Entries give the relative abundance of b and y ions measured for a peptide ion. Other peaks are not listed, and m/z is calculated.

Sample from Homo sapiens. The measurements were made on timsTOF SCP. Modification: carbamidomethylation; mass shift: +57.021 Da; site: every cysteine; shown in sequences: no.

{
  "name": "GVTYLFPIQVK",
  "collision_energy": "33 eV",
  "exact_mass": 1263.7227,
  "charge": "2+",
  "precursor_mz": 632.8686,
  "peakList": [[246.181, 26, "y2+"], [258.145, 41, "b3+"], [374.240, 47, "y3+"], [421.208, 25, "b4+"], [487.324, 30, "y4+"], [534.292, 55, "b5+"], [584.377, 100, "y5+"], [681.361, 29, "b6+"], [731.445, 70, "y6+"], [778.413, 25, "b7+"], [844.529, 27, "y7+"], [1007.592, 46, "y8+"]]
}

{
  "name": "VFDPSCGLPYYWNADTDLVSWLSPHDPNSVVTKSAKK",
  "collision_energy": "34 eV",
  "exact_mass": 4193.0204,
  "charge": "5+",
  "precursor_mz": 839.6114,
  "peakList": [[362.171, 20, "b3+"], [546.256, 23, "b5+"], [579.846, 81, "y11++"], [662.420, 51, "y6+"], [705.889, 96, "y13++"], [754.415, 100, "y14++"], [761.488, 38, "y7+"], [763.308, 54, "b7+"], [797.931, 41, "y15++"], [854.473, 54, "y16++"], [876.392, 21, "b8+"], [1040.563, 23, "y19++"], [1158.684, 37, "y11+"]]
}

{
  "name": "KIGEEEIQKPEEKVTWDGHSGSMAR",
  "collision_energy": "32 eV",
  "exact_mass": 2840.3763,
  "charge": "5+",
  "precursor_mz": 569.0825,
  "peakList": [[246.156, 23, "y2+"], [373.174, 29, "y7++"], [377.197, 14, "y3+"], [401.685, 21, "y8++"], [428.250, 19, "b4+"], [459.198, 28, "y9++"], [464.229, 15, "y4+"], [521.250, 100, "y5+"], [557.293, 8, "b5+"], [576.817, 18, "b10++"], [602.762, 21, "y11++"], [608.282, 56, "y6+"], [641.338, 13, "b11++"], [652.296, 27, "y12++"], [686.336, 23, "b6+"], [745.341, 22, "y7+"], [769.907, 20, "b13++"], [780.865, 37, "y14++"], [799.420, 19, "b7+"], [802.362, 32, "y8+"], [917.389, 35, "y9+"], [1103.469, 10, "y10+"], [1204.516, 15, "y11+"]]
}

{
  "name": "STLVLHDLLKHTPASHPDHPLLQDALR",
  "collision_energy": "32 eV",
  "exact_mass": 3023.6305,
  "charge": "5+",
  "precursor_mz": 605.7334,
  "peakList": [[288.203, 48, "y2+"], [302.171, 42, "b3+"], [359.240, 98, "y3+"], [401.239, 33, "b4+"], [463.277, 79, "y8++"], [474.267, 53, "y4+"], [531.806, 49, "y9++"], [589.320, 62, "y10++"], [602.326, 100, "y5+"], [637.846, 32, "y11++"], [706.376, 57, "y12++"], [715.410, 46, "y6+"], [728.420, 7, "b13++"], [766.409, 48, "b7+"], [785.410, 40, "y14++"], [807.454, 21, "b15++"], [828.494, 28, "y7+"], [833.937, 25, "y15++"], [879.493, 7, "b8+"], [884.460, 58, "y16++"], [924.510, 6, "b17++"], [925.547, 15, "y8+"], [1062.605, 16, "y9+"], [1274.685, 31, "y11+"]]
}